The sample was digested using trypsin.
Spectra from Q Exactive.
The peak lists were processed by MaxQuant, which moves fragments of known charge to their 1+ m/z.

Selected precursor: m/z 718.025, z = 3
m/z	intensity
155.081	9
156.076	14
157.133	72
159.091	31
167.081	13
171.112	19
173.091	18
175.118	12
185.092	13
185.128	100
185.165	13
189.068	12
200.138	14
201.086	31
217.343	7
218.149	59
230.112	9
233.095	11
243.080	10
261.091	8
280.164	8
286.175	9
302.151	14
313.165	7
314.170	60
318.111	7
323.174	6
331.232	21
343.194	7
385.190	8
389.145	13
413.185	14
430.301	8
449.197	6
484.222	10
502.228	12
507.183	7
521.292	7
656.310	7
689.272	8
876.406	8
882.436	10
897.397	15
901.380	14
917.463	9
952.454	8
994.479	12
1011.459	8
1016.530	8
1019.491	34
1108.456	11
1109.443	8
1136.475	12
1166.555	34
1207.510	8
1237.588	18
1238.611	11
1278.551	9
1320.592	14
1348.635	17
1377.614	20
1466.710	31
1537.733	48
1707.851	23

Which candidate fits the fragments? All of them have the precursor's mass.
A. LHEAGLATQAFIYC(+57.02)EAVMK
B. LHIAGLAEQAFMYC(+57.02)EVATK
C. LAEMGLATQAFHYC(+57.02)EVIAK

Final answer: C, LAEMGLATQAFHYC(+57.02)EVIAK. How many b and y ions does each candidate match? 0 for A, 0 for B and 13 for C.

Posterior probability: 99%
Annotated peaks: 218.15: y2 +AK; 331.23: y3 +I; 430.30: y4 +V; 882.44: y7 +YC(+57.02)E; 1019.49: y8 +H; 1166.56: y9 +F; 1237.59: y10 +A; 1466.71: y12 +TQ; 1537.73: y13 +A; 1707.85: y15 +GL; 185.13: b2 +LA; 314.17: b3 +E; 502.23: b5 +MG; 200.14: y2-H2O; 1348.64: y11-NH3; 1011.46: y18-NH3++; 484.22: b5-H2O; 994.48: b18-H2O++; 157.13: a2; 286.18: a3; 155.08: int AT-H2O; 171.11: int GL; 173.09: int AT; 189.07: int MG; 201.09: int AE; 230.11: int TQ; 233.10: int EM-CO; 243.08: int EM-H2O; 261.09: int EM; 302.15: int MGL; 318.11: int EMG; 343.19: int GLAT; 389.15: int C(+57.02)EV